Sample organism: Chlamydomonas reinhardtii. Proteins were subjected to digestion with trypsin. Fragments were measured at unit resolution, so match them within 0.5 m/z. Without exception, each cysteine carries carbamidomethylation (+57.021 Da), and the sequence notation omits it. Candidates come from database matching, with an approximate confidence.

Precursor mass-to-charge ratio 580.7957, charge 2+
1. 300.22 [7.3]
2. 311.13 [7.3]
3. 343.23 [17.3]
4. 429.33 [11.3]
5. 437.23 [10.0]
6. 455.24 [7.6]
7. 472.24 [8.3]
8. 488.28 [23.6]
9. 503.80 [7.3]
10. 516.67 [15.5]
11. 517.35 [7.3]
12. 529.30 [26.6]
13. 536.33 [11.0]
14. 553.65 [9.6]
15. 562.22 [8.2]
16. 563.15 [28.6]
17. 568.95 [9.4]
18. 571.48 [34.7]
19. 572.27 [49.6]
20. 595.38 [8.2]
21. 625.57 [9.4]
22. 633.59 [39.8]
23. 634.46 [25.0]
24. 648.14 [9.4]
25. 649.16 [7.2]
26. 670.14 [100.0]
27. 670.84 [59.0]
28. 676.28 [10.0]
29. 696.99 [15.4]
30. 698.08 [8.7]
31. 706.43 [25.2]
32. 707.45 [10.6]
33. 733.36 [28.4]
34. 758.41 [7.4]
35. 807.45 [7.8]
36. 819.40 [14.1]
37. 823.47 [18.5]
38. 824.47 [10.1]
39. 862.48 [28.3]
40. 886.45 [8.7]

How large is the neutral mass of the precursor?
1159.577 Da, where the mass equals 2 times (m/z − 1.00728).

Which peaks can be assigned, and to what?
y(4) at 536.33, y(6) at 706.43, y(7) at 807.45, y(9)++ at 488.28, b(6) at 455.24, b(6)-H2O at 437.23, p-H2O++ at 572.27, y(6) 13C at 707.45

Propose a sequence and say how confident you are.
AGGPATGIMVMR, probability 99%

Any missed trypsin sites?
None were missed.

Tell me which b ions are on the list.
b6.

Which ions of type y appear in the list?
y4, y6, y7 and y9.